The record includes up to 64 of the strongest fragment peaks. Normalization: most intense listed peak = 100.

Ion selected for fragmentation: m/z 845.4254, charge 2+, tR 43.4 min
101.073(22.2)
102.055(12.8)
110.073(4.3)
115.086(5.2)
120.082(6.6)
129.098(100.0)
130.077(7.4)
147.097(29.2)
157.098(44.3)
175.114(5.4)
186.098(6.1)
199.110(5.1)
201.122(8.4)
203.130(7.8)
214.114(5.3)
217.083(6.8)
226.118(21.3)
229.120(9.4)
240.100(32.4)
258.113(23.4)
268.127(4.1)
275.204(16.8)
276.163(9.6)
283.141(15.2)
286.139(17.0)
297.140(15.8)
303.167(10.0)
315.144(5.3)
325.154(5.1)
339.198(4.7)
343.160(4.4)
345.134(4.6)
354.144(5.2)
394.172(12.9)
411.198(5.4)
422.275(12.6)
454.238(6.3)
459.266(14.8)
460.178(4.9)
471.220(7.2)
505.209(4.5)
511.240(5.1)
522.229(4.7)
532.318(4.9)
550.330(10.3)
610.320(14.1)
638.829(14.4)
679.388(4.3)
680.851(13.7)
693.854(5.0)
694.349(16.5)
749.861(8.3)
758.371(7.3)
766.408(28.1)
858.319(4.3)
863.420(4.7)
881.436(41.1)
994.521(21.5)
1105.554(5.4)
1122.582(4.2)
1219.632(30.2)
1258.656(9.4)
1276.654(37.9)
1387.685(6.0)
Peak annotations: 157.10 is b2; 881.44 is y7; 1276.65 is y11; 1219.63 is y10; 766.41 is y6; 994.52 is y8; 226.12 is int. PQ; 286.14 is b3; 275.20 is y2; 694.35 is y12-NH3(2+); 283.14 is int. QGP; 638.83 is y11(2+); 610.32 is y10(2+); 102.06 is imm E; 422.28 is y3; 550.33 is y4; 1258.66 is y11-H2O; 229.12 is int. VE; 201.12 is int. VE-CO; 758.37 is y13-H2O(2+); 471.22 is b5; 217.08 is int. SE; 120.08 is imm F; 1387.69 is y12-NH3; 1105.55 is y9-NH3; 411.20 is int. QGPQ; 693.85 is y12-H2O(2+); 863.42 is y7-H2O; 679.39 is y5; 1122.58 is y9; 268.13 is b3-H2O
Candidate: GVEQGPQIDSEQFKK
Est. probability: 0.99
Close rivals: none
Mods: none; Calculated mass: 1688.8370 Da; Precursor mass error: -0.4 ppm; Bonds covered: 12 of 14

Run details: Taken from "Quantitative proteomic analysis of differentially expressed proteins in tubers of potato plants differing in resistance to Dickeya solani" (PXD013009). The sample was sourced from Solanum tuberosum. Experimental condition: material: tuber tissue. Proteins were digested with trypsin. Source instrument: Q Exactive.